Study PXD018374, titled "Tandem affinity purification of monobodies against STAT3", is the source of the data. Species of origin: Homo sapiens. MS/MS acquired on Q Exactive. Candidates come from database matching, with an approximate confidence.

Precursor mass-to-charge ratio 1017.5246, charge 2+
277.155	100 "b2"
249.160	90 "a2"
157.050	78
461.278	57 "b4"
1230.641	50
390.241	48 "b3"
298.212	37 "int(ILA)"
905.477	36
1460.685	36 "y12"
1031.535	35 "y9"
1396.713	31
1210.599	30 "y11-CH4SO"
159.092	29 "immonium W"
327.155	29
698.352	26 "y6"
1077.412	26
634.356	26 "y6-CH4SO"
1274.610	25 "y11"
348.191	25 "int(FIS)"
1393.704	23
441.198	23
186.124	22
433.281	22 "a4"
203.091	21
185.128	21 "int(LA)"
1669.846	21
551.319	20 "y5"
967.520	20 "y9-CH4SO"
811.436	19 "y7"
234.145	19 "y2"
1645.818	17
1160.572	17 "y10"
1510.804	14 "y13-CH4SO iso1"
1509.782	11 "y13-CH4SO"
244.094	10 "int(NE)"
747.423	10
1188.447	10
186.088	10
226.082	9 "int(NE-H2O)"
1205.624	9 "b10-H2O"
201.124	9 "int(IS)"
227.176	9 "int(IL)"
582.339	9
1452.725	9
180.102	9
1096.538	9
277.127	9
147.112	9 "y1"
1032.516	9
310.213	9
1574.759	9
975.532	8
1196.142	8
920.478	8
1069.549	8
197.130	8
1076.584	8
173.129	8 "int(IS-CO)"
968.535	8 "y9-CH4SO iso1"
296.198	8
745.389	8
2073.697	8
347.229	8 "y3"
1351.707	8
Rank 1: YILALWNEGYIM[Oxidation]GFISK - very strong, 99%
Calculated mass: 2033.0332 Da
Mass error: +0.7 ppm
Protein match: Signal transducer and activator of transcription 3 (STAT3, P40763)
Precursor neutral mass: 2033.035 Da
Order taken from the database: Y1-I2, G9-Y10, G13-F14